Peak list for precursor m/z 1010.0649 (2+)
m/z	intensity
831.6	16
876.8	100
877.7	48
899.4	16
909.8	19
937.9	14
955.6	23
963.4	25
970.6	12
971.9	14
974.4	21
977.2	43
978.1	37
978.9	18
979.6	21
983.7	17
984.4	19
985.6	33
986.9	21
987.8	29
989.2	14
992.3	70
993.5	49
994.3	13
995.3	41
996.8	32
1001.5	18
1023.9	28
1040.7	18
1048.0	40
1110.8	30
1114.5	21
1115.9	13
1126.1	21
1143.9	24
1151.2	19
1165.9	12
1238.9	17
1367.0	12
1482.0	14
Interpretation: VIVLLDQQSFPALFDVSK
P(correct): 0.90
Modifications: none
Calculated mass: 2018.1088 Da
Precursor mass error: +3.2 ppm
Bonds covered: 6 of 17
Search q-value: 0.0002
Organism: Selaginella moellendorffii
Measured neutral mass: 2018.115 Da
Peaks accounted for: 876.8 -> y8, 877.7 -> y8 isotope, 996.8 -> b9, 1110.8 -> y10, 1023.9 -> y9, 1143.9 -> b10, 909.8 -> b8, 1001.5 -> parent-H2O++, 1238.9 -> y11, 1482.0 -> y13, 1115.9 -> a10, 1367.0 -> y12

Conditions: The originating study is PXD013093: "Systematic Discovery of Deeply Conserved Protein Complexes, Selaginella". The sample was prepared from Selaginella moellendorffii. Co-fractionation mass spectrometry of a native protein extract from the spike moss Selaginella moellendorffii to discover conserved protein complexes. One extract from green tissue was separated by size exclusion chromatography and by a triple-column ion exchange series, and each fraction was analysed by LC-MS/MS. Sample conditions: run type: fraction series; material: green tissue; extract: native protein extract, size exclusion chromatography; fraction: SEC fraction 03. Peptides were produced with trypsin as the protease. Instrument: Orbitrap Fusion Lumos. Fragments were measured at unit resolution, so match them within 0.5 m/z.